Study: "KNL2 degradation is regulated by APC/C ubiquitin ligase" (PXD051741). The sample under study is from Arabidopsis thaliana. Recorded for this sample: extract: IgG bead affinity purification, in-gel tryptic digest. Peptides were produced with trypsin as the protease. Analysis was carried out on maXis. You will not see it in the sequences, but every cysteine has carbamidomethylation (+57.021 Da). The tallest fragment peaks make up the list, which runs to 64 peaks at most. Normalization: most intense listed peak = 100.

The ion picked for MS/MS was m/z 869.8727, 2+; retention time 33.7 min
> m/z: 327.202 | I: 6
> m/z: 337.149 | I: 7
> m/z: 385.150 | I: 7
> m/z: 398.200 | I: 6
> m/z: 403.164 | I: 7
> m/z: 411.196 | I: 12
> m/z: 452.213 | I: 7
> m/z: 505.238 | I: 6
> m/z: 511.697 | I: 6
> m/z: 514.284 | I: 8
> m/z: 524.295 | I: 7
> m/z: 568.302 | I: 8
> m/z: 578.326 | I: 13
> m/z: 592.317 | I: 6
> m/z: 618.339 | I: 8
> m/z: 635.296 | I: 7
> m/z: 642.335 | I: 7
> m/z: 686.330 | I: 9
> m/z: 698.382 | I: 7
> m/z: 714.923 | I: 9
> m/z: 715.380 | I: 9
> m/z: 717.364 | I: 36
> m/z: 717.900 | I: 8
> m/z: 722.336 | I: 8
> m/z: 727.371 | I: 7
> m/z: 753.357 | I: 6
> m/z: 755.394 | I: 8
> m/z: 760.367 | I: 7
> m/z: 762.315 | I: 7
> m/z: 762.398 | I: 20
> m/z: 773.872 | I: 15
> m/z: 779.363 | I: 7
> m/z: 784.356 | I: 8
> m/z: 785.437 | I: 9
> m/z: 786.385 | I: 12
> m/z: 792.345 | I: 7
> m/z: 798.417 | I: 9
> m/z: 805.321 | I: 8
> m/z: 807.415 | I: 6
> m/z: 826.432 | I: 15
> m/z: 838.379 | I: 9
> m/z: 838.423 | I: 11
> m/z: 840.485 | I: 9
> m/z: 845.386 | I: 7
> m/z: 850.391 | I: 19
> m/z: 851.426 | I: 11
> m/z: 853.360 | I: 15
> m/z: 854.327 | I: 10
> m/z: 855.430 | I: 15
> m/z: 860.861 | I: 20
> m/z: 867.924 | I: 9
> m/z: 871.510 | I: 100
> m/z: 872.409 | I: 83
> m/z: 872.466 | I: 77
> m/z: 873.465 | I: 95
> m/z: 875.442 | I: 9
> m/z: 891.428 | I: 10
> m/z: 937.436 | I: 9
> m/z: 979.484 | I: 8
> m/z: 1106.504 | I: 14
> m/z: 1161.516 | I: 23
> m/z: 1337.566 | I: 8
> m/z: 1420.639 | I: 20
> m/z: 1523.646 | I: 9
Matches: {"QSWDDESEGSGDSIVK": "90%"}
Modified residues: none | Chemical formula: C71H107N19O32 | Theoretical neutral mass: 1737.7330 Da | Backbone bonds with an ion: 5 of 15 | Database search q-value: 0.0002 | Residues the ladder does not order: Q1-S2, D4-S7, G9-S10, G11-K16
Annotation: 618.339 y6, 762.398 y8, 891.428 y9, 1337.566 y13, 1523.646 y14, 762.315 y14^2, 385.150 b3-17, 860.861 parent-18^2